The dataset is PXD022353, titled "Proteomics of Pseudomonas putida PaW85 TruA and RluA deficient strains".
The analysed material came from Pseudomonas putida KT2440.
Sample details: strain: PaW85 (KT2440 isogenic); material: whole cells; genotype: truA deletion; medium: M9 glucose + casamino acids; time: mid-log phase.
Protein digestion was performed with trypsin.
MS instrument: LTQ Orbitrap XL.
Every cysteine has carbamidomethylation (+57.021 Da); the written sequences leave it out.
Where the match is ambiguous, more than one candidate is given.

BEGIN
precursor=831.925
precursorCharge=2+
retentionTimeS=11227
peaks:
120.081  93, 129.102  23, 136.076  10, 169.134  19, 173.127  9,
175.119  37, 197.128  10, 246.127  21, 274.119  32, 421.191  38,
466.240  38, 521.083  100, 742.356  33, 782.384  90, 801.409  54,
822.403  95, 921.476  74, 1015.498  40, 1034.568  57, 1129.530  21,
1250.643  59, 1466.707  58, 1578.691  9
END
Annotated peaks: y(1) +R = 175.119; y(4) +GFS = 466.240; y(7) +NEL = 822.403; y(8) +V = 921.476; y(9) +L = 1034.568; y(11) +SE = 1250.643; y(13) +SE = 1466.707; y(14)^2+ +P = 782.384; b(2) +VP = 197.128; b(7) = 742.356; a(2) = 169.134; imm. F = 120.081
First choice: VPSESELVNELGFSR 90%
Elemental formula: C72H115N19O26
Calculated monoisotopic mass: 1661.8261 Da
Intensity explained: 65%
Bonds covered: 8 of 14
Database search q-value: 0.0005
Measured neutral mass: 1661.835 Da
Residues whose order the peaks leave open: S3-E4, S5-E6, N9-L11, G12-S14